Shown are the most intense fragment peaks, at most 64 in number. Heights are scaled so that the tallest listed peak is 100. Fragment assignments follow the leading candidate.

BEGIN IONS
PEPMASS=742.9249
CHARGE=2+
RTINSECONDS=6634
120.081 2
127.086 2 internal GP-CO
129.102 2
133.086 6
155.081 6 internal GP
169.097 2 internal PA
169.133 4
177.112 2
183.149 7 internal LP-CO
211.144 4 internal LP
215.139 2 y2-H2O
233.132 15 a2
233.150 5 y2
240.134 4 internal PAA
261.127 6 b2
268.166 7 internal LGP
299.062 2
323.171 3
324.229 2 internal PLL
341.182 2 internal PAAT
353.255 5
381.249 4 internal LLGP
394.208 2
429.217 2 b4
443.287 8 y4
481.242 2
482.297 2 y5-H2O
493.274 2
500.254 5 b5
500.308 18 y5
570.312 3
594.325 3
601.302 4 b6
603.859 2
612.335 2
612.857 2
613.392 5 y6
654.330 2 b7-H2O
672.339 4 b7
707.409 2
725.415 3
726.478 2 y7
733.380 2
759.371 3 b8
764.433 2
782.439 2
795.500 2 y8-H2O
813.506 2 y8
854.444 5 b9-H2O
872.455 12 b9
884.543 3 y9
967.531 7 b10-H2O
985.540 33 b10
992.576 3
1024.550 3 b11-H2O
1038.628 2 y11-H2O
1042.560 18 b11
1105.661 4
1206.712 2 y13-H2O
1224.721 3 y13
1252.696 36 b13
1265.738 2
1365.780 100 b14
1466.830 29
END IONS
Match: M(+15.99)LPAATASLLGPLLT
Posterior probability: 99%
Modifications: oxidation on M1 | Formula: C67H117N15O20S | Error: +2.2 ppm | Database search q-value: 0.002 | Protein match: Procollagen C-endopeptidase enhancer 1 (PCOLCE, Q15113) | Residues: 1-15 | Taxon: Homo sapiens | Precursor neutral mass: 1483.835 Da | Order not fixed by the main ion series: M1-L2, P3-A4, P12-L13

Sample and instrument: Sample origin: Homo sapiens. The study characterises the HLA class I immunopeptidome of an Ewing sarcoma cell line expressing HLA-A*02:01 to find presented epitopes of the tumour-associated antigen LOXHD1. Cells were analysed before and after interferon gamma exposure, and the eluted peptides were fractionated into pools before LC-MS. Take into account that no protease digestion was applied to these peptides. Acquisition instrument: Orbitrap Fusion.